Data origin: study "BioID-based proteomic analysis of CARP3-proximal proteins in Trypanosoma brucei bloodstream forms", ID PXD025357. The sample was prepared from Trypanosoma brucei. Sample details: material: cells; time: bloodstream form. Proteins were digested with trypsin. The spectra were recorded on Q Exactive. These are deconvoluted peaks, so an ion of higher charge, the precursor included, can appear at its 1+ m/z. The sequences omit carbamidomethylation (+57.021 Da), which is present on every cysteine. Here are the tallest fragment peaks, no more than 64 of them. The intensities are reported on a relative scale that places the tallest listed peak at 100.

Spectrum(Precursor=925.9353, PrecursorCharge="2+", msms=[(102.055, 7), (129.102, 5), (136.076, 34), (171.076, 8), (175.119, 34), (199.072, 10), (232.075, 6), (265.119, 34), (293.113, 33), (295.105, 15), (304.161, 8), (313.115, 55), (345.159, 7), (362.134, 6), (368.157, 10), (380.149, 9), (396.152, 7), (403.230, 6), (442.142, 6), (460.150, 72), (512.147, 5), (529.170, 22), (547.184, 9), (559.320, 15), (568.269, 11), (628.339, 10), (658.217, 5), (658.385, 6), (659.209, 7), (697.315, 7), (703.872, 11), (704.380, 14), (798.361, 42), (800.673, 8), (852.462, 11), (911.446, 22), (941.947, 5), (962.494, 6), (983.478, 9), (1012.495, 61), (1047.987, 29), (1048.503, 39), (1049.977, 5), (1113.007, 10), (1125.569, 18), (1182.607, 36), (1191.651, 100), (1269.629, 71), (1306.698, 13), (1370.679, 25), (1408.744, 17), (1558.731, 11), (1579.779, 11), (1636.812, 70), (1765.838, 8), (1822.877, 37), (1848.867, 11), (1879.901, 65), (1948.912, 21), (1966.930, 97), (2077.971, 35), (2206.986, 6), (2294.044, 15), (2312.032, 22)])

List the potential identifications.
YESTTSGLTITEYTER
Estimated confidence: almost certain

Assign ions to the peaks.
imm. E 102.055 | imm. Y 136.076 | y1+ 175.119 | a2+ 265.119 | b2+ 293.113 | y2+ 304.161 | b3-H2O+ 362.134 | b3+ 380.149 | y4+ 568.269 | y5+ 697.315 | y6+ 798.361 | y7+ 911.446 | y8+ 1012.495 | y9+ 1125.569 | y10+ 1182.607 | y11+ 1269.629 | y12+ 1370.679

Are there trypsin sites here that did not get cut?
Count: 0.

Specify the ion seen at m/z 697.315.
m/z 697.315: y5+, the last 5 residues (EYTER), charge 1+.

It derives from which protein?
Protein kinase, putative (Tb05.27M3.470, Q57Z61), residues 325 to 340.

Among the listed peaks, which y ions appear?
y1, y2, y4, y5, y6, y7, y8, y9, y10, y11 and y12.